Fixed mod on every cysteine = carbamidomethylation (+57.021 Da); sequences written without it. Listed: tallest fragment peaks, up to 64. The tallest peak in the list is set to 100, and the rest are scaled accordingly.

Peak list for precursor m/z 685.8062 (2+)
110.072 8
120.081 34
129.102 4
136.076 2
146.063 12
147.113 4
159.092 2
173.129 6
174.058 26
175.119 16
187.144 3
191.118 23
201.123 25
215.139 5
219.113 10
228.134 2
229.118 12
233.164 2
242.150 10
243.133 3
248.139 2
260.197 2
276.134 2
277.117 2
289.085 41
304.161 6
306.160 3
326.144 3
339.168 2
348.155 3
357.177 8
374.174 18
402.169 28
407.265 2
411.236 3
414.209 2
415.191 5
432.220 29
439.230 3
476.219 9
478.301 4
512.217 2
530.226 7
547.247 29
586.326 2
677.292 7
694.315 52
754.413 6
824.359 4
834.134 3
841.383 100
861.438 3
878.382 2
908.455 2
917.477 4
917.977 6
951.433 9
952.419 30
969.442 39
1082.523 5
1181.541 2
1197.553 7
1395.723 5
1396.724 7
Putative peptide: (+42.01)-MDLQFFDQER
Probability correct: 0.99
Could also be: none close
PTMs: acetylation on the N-terminus | Elemental formula: C60H87N15O20S | Calculated monoisotopic mass: 1369.5973 Da | Precursor error: +0.4 ppm | Backbone bonds with an ion: 9 of 9 | Taxon: Homo sapiens | Stretches of unproven order: none
Assigned peaks:
imm F: 120.081
a1: 146.063
b1: 174.058
y1: 175.119
internal DL-CO: 201.123
internal DL: 229.118
internal LQ: 242.150
internal QF-CO: 248.139
internal QF: 276.134
b2: 289.085
y2: 304.161
internal DLQ: 357.177
a3: 374.174
b3: 402.169
y3-H2O: 414.209
y3-NH3: 415.191
y3: 432.220
y7-H2O 2+: 476.219
b4-H2O: 512.217
b4: 530.226
y4: 547.247
b5: 677.292
y5: 694.315
b6: 824.359
y6: 841.383
y7-H2O: 951.433
y7-NH3: 952.419
y7: 969.442
y8: 1082.523
y9: 1197.553
Probably co-isolated: AFLSTHPNTETVFEAFLK, 3+, precursor 684.69. Ions: y1 147.113, b2 219.113, y2 260.197, y3 407.265, y4 478.301, y6 754.413, y12 1395.723

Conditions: Sampled organism(s): Homo sapiens. Peptides were fragmented with HCD.